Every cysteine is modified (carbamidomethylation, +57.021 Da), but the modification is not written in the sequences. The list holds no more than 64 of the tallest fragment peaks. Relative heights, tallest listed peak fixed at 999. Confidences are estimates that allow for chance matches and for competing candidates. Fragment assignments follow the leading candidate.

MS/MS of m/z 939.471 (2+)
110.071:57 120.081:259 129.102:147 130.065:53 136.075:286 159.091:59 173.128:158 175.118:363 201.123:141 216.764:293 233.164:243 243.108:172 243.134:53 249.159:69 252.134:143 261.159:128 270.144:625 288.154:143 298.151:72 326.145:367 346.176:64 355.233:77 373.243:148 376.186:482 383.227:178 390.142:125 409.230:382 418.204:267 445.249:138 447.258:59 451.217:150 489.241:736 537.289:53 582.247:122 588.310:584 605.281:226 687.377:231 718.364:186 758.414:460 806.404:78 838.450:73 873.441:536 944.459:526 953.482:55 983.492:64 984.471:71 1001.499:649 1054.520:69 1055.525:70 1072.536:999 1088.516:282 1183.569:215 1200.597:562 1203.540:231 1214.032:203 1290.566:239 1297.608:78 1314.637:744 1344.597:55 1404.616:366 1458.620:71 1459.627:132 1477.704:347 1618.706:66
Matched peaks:
136.08	immonium Y
173.13	a2
175.12	y1
201.12	b2
243.11	int(NQ)
270.14	b3-H2O
288.15	b3
383.23	b4-H2O
418.20	y3
451.22	int(SSLY)
489.24	y4
588.31	y5
687.38	y6
758.41	y7
806.40	b7
873.44	y8
983.49	y9-H2O
984.47	y9-NH3
1001.50	y9
1054.52	y10-H2O
1055.53	y10-H2O M+1
1072.54	y10
1183.57	y11-NH3
1200.60	y11
1297.61	y12-NH3
1314.64	y12
1477.70	y13
First choice: ISSLYNQAQDAVVANER
Est. probability: 0.99
Matched intensity: 59%; Bond coverage: 14 of 16; Order not fixed by the main ion series: I1-S2, N15-E16

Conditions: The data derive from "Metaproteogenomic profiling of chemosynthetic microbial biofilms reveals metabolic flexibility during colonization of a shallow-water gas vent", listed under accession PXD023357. Recorded for this sample: organism: microbial mat metagenome (Epsilon- and Gammaproteobacteria); material: filamentous microbial biofilm; setting: shallow-water marine gas vent, about 3 m depth; extract: total protein, Laemmli buffer and urea, in-gel trypsin digest; method: label-free nanoLC-MS/MS, C18, Q Exactive HF, data-dependent acquisition. Protease used: trypsin.